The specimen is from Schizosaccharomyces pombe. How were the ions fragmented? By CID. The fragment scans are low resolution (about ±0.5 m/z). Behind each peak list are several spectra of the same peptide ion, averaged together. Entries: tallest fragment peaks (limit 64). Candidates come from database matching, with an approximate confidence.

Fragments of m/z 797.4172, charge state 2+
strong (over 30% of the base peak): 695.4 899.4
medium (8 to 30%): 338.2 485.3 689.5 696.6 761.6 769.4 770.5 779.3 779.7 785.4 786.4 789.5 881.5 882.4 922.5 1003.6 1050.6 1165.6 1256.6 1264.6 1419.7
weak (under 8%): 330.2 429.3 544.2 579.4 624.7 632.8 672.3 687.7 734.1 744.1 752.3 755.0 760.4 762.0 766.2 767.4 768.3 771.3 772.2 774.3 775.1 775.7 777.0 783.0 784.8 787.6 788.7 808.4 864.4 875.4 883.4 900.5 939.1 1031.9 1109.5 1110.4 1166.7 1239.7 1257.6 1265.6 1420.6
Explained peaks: 330.2 b3; 338.2 y2; 429.3 b4; 485.3 y3; 544.2 b5; 632.8 y10++; 672.3 b6; 689.5 y11++; 695.4 y5; 696.6 y5 13C; 768.3 b7-H2O; 769.4 b7-NH3; 786.4 b7; 808.4 y6; 881.5 b8-H2O; 882.4 b8-NH3; 883.4 b8-NH3 13C; 899.4 b8; 900.5 b8 13C; 922.5 y7; 1050.6 y8; 1109.5 b10; 1110.4 b10 13C; 1165.6 y9; 1166.7 y9 13C; 1239.7 b11-NH3; 1256.6 b11; 1257.6 b11 13C; 1264.6 y10; 1265.6 y10 13C; 1419.7 b12; 1420.6 b12 13C
Best candidate: SEIVDQNLPLFYR
Match confidence: 0.99
Molecular formula: C73H112N18O22; Source protein: Deoxyhypusine hydroxylase (lia1, Q9P6K9); Residues: 183-195